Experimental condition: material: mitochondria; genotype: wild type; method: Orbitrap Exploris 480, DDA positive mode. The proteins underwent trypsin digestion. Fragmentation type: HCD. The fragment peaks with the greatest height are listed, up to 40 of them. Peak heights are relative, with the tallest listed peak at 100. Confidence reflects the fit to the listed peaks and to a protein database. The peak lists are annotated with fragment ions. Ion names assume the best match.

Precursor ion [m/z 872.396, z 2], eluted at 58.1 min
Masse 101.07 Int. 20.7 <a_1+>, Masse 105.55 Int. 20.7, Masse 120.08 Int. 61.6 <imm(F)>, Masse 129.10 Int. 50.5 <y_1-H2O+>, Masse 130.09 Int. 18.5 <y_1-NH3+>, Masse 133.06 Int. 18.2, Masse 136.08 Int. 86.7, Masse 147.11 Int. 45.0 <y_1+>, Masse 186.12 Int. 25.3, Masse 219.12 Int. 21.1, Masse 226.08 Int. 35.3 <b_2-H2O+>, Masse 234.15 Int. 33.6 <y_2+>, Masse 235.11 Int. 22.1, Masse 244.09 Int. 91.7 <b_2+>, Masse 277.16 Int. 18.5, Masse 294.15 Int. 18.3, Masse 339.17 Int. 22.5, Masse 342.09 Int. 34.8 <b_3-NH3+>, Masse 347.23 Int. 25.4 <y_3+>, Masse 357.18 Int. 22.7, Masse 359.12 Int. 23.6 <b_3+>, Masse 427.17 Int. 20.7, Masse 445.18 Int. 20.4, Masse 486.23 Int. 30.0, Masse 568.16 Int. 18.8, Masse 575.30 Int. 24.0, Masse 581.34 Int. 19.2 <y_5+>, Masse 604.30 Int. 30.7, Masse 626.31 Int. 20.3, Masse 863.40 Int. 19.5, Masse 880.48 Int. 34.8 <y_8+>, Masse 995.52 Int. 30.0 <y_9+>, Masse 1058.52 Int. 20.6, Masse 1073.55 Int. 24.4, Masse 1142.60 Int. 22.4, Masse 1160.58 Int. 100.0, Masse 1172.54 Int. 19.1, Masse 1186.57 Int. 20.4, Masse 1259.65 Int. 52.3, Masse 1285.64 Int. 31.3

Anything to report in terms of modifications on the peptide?
No modification to report.

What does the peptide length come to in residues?
It has 15 residues.

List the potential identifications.
QDDQDFDGEISFISK
Probability correct: 99%
Another precursor seems to contribute: ENLEVSGENVVEADLK, 2+, precursor 872.94. Ions: 357.18 b_3+, 486.23 b_4+, 575.30 y_5+, 1073.55 y_10+, 1160.58 y_11+, 1259.65 y_12+